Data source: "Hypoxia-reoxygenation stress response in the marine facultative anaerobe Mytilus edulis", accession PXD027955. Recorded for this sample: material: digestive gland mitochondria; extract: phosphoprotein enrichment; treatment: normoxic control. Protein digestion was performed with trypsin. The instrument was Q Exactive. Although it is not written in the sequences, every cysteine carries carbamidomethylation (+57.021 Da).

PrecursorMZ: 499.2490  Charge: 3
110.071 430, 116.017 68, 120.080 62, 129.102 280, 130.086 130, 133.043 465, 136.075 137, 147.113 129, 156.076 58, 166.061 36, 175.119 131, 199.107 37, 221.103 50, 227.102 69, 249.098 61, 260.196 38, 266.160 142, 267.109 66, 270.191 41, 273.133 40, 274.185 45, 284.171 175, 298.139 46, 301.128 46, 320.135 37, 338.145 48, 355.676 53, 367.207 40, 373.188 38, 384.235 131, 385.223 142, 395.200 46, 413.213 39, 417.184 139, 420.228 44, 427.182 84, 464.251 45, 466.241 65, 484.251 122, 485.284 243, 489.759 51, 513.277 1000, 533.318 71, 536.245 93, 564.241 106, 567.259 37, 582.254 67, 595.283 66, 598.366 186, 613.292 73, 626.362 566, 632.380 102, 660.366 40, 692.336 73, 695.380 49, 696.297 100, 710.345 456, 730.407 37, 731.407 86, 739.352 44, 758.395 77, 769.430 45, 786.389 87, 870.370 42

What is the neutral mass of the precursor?
Evaluating 3 × (m/z − 1.00728) gives 1494.725 Da.

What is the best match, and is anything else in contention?
RLNELCPEAEHK (confidence 0.99)

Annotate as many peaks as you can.
110.071 is immonium H, 129.102 is y(1)-H2O, 130.086 is y(1)-NH3, 133.043 is immonium C(cam), 147.113 is y(1), 199.107 is int(PE-CO), 227.102 is int(PE), 249.098 is int(EH-H2O), 266.160 is y(2)-H2O, 267.109 is int(EH), 270.191 is b(2), 284.171 is y(2), 298.139 is int(PEA), 320.135 is int(AEH-H2O), 338.145 is int(AEH), 355.676 is y(6)(2+), 367.207 is b(3)-NH3, 384.235 is b(3), 395.200 is y(3)-H2O, 413.213 is y(3), 427.182 is y(7)-NH3(2+), 466.241 is y(4)-H2O, 484.251 is y(4), 485.284 is a(4), 513.277 is b(4), 564.241 is int(PEAEH), 595.283 is y(5)-H2O, 598.366 is a(5), 613.292 is y(5), 626.362 is b(5), 692.336 is y(6)-H2O, 710.345 is y(6), 758.395 is a(6), 786.389 is b(6), 870.370 is y(7)

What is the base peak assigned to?
Identity of m/z 513.277: b(4) - the first 4 residues (RLNE), charge 1+.

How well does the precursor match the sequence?
Calculated m/z 499.2489 implies an error of +0.2 ppm.